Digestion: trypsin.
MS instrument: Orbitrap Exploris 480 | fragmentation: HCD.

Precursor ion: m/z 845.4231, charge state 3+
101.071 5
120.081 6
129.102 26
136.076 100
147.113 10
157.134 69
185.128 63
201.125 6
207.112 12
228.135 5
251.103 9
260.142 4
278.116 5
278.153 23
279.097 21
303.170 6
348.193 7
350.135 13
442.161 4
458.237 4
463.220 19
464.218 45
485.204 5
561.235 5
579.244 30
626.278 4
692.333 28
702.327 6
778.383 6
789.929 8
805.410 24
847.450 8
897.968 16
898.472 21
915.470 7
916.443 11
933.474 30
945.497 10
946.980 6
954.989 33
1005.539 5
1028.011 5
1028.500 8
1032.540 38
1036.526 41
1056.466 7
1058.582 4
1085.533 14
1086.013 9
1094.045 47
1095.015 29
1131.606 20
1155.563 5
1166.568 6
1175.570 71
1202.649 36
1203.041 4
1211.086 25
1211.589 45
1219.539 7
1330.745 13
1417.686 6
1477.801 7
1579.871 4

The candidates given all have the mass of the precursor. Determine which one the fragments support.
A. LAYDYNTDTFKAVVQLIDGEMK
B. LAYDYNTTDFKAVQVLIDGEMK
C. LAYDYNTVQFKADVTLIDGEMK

LAYDYNTDTFKAVVQLIDGEMK, labeled A. In terms of matched b and y ions, the counts are 25 for A, 23 for B and 18 for C.

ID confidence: almost certain
Peak assignments: imm Q = 101.071, imm F = 120.081, y1-H2O = 129.102, imm Y = 136.076, y1 = 147.113, a2 = 157.134, b2 = 185.128, internal VQ = 228.135, internal YD-CO = 251.103, y2-H2O = 260.142, y2 = 278.153, internal YD = 279.097, b3 = 348.193, internal AYD = 350.135, internal YDY = 442.161, y8-H2O^2 = 458.237, b4 = 463.220, y4 = 464.218, y5-H2O = 561.235, y5 = 579.244, b5 = 626.278, y6 = 692.333, b12^2 = 702.327, y14^2 = 789.929, y7 = 805.410, y15^2 = 847.450, y16^2 = 897.968, y16^2 iso1 = 898.472, y8-H2O = 915.470, y8-NH3 = 916.443, y8 = 933.474, y17^2 = 954.989, y18-NH3^2 = 1028.011, y9 = 1032.540, y18^2 = 1036.526, y19-NH3^2 = 1085.533, y19^2 = 1094.045, y10 = 1131.606, y20-H2O^2 = 1166.568, y20^2 = 1175.570, y11 = 1202.649, y21^2 = 1211.086, y21^2 iso1 = 1211.589, y12 = 1330.745, y13 = 1477.801